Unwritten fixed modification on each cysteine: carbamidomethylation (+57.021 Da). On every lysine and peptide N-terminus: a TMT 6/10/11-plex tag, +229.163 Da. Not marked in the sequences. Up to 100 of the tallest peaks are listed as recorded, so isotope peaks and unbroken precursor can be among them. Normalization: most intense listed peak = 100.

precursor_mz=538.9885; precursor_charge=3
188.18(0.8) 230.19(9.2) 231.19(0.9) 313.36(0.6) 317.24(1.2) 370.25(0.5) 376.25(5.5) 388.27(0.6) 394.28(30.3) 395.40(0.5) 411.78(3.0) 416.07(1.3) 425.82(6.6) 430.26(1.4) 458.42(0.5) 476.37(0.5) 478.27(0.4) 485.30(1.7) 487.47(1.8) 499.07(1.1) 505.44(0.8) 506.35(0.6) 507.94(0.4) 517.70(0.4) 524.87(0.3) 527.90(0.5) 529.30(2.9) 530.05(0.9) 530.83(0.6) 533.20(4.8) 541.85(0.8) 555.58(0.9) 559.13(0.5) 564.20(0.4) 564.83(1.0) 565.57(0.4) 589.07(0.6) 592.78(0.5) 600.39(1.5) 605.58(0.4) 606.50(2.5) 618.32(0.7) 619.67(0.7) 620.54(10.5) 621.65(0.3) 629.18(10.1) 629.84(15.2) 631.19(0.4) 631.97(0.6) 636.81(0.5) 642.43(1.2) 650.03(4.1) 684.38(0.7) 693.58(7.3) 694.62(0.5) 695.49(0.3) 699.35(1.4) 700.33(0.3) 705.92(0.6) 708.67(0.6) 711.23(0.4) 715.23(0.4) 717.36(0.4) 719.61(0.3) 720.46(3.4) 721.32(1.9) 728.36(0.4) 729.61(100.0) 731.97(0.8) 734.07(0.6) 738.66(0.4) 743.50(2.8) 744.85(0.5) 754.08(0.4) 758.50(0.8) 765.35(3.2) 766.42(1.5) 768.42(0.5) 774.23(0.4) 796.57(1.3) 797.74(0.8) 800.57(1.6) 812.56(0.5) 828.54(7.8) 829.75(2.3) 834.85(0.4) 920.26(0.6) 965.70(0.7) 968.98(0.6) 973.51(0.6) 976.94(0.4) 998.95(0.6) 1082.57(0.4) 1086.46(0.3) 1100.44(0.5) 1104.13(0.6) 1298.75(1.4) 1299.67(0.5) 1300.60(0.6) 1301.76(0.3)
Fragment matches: 376.25 y1 +K, 765.35 y4 +FLE, 650.03 y9++, 529.30 b3 +SVL, 425.82 b6++ +IGE(na), 620.54 b9++ +FLE, 533.20 parent-H2O+++, 766.42 y4 isotope
Candidate: SVLIGEFLEK and a sodium ion in place of a proton (+21.982 Da), position not fixed by the fragments
Probability correct: 0.40
Neutral mass: 1613.944 Da

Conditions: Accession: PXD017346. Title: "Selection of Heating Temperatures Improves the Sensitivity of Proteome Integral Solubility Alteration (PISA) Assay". Biological source: Homo sapiens. Experimental condition: material: cell line lysate. enzyme=trypsin. Instrument and fragmentation method: Orbitrap Fusion, CID. Fragment masses are of low resolution, good to about 0.5 m/z.